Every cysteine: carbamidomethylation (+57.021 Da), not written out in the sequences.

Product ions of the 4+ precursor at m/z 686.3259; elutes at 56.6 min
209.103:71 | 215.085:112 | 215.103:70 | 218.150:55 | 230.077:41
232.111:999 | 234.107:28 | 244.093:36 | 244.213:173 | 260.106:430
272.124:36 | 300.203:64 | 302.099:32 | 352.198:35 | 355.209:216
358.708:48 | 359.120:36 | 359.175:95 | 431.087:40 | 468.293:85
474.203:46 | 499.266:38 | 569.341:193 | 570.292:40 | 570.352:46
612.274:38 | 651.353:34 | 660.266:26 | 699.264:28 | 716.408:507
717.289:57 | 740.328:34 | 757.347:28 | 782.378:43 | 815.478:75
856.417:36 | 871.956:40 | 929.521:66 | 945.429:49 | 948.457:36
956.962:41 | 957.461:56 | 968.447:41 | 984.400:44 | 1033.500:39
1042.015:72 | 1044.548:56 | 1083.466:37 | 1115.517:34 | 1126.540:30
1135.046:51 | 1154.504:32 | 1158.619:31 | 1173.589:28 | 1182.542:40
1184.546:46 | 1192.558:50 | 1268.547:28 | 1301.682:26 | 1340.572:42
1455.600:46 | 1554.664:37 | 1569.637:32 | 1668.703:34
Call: CVVDGEGIERPNDQEDNVFTIHAK [secure]
PTMs: only the fixed ones; Molecular formula: C115H180N34O42S; Calculated mass: 2741.2715 Da; Explained intensity: 74%; Cleavages seen: 16 of 23; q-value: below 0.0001; Protein match: Filamin 2, putative (EHI_104630, C4LZ72); Residues: 568-591; Taxon: Entamoeba histolytica
Identified fragments: {"internal HA": 209.103, "internal VD": 215.103, "y2": 218.150, "internal ND": 230.077, "a2": 232.111, "internal DQ": 244.093, "b2": 260.106, "internal VDG": 272.124, "internal DGE": 302.099, "internal TIH": 352.198, "y3": 355.209, "y6(2+)": 358.708, "internal EDN": 359.120, "b3": 359.175, "y4": 468.293, "b4": 474.203, "internal FTIH": 499.266, "y5": 569.341, "b6": 660.266, "y6": 716.408, "b7": 717.289, "y13-NH3(2+)": 757.347, "y7": 815.478, "y8": 929.521, "y16-NH3(2+)": 948.457, "y16(2+)": 956.962, "y16(2+) M+1": 957.461, "y18-NH3(2+)": 1033.500, "y18(2+)": 1042.015, "y9": 1044.548, "b10": 1115.517, "y20-NH3(2+)": 1126.540, "y20(2+)": 1135.046, "y10": 1173.589, "y21(2+)": 1192.558}

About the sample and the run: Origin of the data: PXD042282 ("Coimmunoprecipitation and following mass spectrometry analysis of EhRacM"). Material from Entamoeba histolytica HM-1:IMSS was analysed. Recorded for this sample: strain: HM-1:IMSS; material: trophozoites; genotype: empty vector (pEhEx-HA mock); treatment: DSP crosslinking; medium: BIS medium; extract: anti-HA co-immunoprecipitation eluate. Enzyme used for proteolysis: trypsin. Instrument | Orbitrap Fusion Lumos.